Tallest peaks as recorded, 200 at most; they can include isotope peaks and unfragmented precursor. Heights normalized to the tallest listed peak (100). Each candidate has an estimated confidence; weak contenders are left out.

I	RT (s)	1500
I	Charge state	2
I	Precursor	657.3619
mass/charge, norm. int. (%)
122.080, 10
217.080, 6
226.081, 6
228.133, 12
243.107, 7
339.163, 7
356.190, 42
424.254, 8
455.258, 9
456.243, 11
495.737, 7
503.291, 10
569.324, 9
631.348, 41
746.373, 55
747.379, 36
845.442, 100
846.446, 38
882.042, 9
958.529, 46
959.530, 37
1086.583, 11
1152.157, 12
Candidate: INQLVDQLTNR, 0.99
Modifications: none
Calculated monoisotopic mass: 1312.7099 Da
Precursor error: -0.5 ppm
Share of listed intensity explained: 87%
Backbone bonds with an ion: 6 of 10
Assigned peaks:
- b2, 228.133
- NQ internal, 243.107
- b3-17, 339.163
- b3, 356.190
- NQLV internal, 455.258
- QLVD internal, 456.243
- y4, 503.291
- y5, 631.348
- y6, 746.373
- y6 13C, 747.379
- y7, 845.442
- y7 13C, 846.446
- y8, 958.529
- y8 13C, 959.530
- y9, 1086.583

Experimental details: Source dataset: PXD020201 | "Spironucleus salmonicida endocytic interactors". The biological source of the sample is Spironucleus salmonicida. Conditions of this sample: extract: native anti-HA co-immunoprecipitation eluate. The proteins underwent trypsin digestion. Instrument used: Orbitrap Fusion Lumos.